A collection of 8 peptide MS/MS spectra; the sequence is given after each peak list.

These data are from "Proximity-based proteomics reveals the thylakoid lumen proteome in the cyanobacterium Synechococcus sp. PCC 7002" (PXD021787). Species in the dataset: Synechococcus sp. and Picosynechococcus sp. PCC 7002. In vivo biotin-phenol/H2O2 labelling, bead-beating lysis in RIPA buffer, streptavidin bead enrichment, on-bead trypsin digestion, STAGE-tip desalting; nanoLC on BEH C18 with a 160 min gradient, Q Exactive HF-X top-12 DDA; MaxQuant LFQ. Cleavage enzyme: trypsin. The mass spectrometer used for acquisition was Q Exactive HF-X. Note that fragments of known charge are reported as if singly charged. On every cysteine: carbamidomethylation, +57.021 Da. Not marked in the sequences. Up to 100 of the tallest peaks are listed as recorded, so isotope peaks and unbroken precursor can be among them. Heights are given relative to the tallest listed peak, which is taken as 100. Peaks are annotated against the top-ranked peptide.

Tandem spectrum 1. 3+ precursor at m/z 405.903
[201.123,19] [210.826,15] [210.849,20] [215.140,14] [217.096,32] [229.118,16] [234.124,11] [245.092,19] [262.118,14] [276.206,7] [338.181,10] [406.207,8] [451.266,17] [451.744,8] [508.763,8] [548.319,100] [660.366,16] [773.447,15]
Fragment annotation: 660.366 y6, 773.447 y7 +L, 451.744 y8 2+ +E, 215.140 b2 +TL
Leading candidate: TLVELAEANKK
Confidence: good, 90%
Mods: none

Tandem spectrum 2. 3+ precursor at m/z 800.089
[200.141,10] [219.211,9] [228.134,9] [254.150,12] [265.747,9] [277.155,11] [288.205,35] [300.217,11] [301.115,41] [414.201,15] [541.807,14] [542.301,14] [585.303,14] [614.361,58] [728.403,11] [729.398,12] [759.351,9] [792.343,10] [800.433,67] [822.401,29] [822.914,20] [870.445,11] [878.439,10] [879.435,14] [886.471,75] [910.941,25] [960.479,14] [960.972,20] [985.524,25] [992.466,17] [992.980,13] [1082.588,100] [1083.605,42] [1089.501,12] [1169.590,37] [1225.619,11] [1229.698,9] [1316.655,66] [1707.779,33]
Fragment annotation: 288.205 y2 +IR, 614.361 y5 +PTQ, 728.403 y6 +N, 886.471 y8 +GT, 985.524 y9 +V, 1082.588 y10 +P, 541.807 y10 2+, 870.445 b7, 1169.590 b10 +LDA, 585.303 b10 2+, 1316.655 b11 +F, 200.141 internal NL-CO, 228.134 internal NL, 254.150 internal PVG
Leading candidate: YKDHLVNLDAFPVGTNPTQIR
Confidence: good, 90%
Mods: none

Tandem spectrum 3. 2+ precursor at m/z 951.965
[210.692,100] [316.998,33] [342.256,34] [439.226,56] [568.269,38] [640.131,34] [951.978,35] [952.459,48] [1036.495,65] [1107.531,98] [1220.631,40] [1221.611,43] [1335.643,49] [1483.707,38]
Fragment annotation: 1036.495 y8, 1107.531 y9 +A, 1220.631 y10 +L, 1335.643 y11 +D, 439.226 b4, 568.269 b5 +E
Leading candidate: [-17.0265]-QQKAEDLAAQYEQELR
Confidence: good, 90%
Mods: cyclisation to pyroglutamate on the N-terminus

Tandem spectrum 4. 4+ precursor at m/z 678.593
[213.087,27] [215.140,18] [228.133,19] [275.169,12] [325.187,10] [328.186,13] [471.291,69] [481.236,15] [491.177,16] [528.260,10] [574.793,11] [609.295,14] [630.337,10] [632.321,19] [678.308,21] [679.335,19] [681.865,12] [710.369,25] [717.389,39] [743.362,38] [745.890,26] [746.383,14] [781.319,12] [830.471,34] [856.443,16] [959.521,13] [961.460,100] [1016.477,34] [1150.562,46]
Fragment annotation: 275.169 y2 +QK, 471.291 y4 +PV, 961.460 y8, 481.236 y8 2+, 215.140 b2 +TL, 1150.562 b11, 632.321 b12 2+ +L, 681.865 b13 2+ +V, 710.369 b14 2+ +G, 745.890 b15 2+ +A, 213.087 internal PD, 228.133 internal VQ, 325.187 internal PVQ, 491.177 internal PDYD
Leading candidate: TLVAYHEAGHALVGALM[+15.9949]PDYDPVQK
Confidence: good, 90%
Mods: oxidation on M17

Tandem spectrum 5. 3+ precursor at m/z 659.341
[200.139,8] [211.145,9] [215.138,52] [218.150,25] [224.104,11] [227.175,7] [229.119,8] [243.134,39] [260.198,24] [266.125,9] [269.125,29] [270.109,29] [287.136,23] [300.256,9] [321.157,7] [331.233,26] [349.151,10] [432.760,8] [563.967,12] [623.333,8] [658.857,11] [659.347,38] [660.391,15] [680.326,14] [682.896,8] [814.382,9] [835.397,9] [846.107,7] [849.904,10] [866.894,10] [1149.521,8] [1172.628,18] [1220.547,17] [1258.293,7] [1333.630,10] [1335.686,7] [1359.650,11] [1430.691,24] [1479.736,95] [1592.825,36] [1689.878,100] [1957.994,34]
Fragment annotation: 260.198 y2 +LK, 331.233 y3 +A, 623.333 y5 +YE, 1335.686 y11, 1479.736 y13 +GS, 1592.825 y14 +L, 1689.878 y15 +P, 563.967 y15 3+, 287.136 b3 +QGT, 269.125 b3-H2O, 270.109 b3-NH3, 814.382 b15-H2O 2+, 849.904 b16-H2O 2+, 211.145 internal PL, 229.119 internal LD
Leading candidate: QGTPLGSNDRLDVYEALK
Confidence: good, 90%
Mods: none

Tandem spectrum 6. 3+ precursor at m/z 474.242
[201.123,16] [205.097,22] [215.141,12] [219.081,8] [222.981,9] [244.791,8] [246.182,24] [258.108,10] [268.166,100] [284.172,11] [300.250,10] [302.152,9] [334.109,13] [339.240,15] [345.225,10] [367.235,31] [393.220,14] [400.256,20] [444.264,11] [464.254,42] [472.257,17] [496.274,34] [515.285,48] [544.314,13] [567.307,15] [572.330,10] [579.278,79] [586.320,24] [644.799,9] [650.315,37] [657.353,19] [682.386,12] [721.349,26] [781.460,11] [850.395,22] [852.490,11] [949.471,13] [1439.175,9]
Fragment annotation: 246.182 y2 +VK, 393.220 y3 +M[+15.9949], 464.254 y4 +A, 579.278 y5 +D, 650.315 y6 +A, 721.349 y7 +A, 850.395 y8 +E, 949.471 y9 +V, 205.097 b2 +GF, 302.152 b3 +P, 472.257 b5 +AV, 400.256 y4-CH4SO, 515.285 y5-CH4SO, 586.320 y6-CH4SO, 657.353 y7-CH4SO, 444.264 a5, 258.108 internal AAD, 268.166 internal PAV, 334.109 internal DAM[+15.9949], 367.235 internal PAVV, 496.274 internal PAVVE
Leading candidate: GFPAVVEAADAM[+15.9949]VK
Confidence: firm, 99%
Mods: oxidation on M12

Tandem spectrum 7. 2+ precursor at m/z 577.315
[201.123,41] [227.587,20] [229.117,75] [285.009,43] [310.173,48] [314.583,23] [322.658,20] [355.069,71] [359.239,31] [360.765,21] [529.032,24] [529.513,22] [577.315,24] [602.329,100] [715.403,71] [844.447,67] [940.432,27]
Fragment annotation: 359.239 y3 +ALR, 602.329 y5 +NE, 715.403 y6 +I, 844.447 y7 +E, 310.173 b3 +[-17.0265]-QVV, 577.315 precursor 2+, 201.123 internal VE-CO, 229.117 internal VE
Leading candidate: [-17.0265]-QVVEINEALR
Confidence: good, 90%
Mods: cyclisation to pyroglutamate on the N-terminus

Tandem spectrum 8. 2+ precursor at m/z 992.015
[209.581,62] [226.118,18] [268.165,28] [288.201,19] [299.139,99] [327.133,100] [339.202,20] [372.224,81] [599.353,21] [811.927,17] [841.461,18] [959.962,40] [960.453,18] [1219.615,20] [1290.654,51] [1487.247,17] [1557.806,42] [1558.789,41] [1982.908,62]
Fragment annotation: 372.224 y3 +PQK, 599.353 y5 +NL, 841.461 y7 +LE, 1219.615 y10 +SYQ, 1290.654 y11 +A, 1557.806 y14 +PGI, 327.133 b2 +YY, 299.139 a2, 268.165 internal PGI
Leading candidate: YYVPGIASYQLENLPQK
Confidence: good, 90%
Mods: none